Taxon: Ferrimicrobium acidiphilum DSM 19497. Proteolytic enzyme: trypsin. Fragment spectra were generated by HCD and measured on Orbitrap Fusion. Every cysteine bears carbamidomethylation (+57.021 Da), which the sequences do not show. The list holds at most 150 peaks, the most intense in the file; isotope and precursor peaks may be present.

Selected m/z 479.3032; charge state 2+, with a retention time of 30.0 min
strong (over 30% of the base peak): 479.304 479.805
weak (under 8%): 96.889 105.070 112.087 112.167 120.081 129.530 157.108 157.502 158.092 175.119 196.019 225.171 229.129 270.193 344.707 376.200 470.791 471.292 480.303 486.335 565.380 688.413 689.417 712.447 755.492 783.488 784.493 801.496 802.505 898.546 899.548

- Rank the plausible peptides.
  RIPVVFAR (confidence 99%)

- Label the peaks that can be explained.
  112.087 R-17 immonium, 120.081 F immonium, 157.108 y1-18, 158.092 y1-17, 175.119 y1, 229.129 y2-17, 270.193 b2, 344.707 y6^2, 376.200 y3-17, 470.791 parent-17^2, 471.292 parent-17^2 13C, 479.304 parent^2, 479.805 parent^2 13C, 480.303 parent^2 13C2, 565.380 b5, 688.413 y6, 689.417 y6 13C, 712.447 b6, 755.492 a7, 783.488 b7, 784.493 b7 13C, 801.496 y7, 802.505 y7 13C

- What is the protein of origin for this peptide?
  Protein translocase subunit SecY (secY, A0A0D8FYR4), residues 241 to 248.